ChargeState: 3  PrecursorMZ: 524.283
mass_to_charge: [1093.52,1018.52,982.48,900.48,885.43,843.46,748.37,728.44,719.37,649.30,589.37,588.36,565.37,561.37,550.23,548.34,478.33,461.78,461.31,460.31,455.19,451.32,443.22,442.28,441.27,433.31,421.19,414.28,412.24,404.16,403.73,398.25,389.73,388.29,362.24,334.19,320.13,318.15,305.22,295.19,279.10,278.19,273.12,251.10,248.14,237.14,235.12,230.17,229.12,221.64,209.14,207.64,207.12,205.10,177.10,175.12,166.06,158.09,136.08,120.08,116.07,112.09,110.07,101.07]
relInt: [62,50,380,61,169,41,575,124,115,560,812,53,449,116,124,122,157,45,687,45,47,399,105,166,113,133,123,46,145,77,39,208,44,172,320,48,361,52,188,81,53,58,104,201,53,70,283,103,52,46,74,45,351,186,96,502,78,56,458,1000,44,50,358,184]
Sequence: [TMTpro]-GVQPHVVEMDR
Confidence: 0.99
Theoretical neutral mass: 1569.8258 Da
Share of listed intensity explained: 56%
Backbone bonds with an ion: 9 of 10
Protein: LIM zinc-binding domain-containing Nebulette (Nebl, Q9DC07)
Measured neutral mass: 1569.827 Da
Stretches of unproven order: M9-D10
Annotated peaks: 175.12 (y1) | 421.19 (y3) | 550.23 (y4) | 649.30 (y5) | 748.37 (y6) | 885.43 (y7) | 443.22 (y7 2+) | 982.48 (y8) | 362.24 (b1) | 461.31 (b2) | 589.37 (b3) | 412.24 (b5 2+) | 461.78 (b6 2+) | 158.09 (y1-NH3) | 273.12 (y2-NH3) | 404.16 (y3-NH3) | 1093.52 (y9-NH3) | 403.73 (b5-NH3 2+) | 433.31 (a2) | 561.37 (a3) | 207.12 (internal PH-CO) | 209.14 (internal HV-CO) | 229.12 (internal VE) | 235.12 (internal PH) | 237.14 (internal HV) | 334.19 (internal PHV) | 101.07 (immonium Q) | 110.07 (immonium H) | 112.09 (immonium R-NH3) | 305.22 (tag ion)

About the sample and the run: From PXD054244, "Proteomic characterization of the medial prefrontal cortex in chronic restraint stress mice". The sample originates from Mus musculus. Sample conditions: material: medial prefrontal cortex. The proteins underwent trypsin digestion. Mass spectrometer: Orbitrap Fusion Lumos.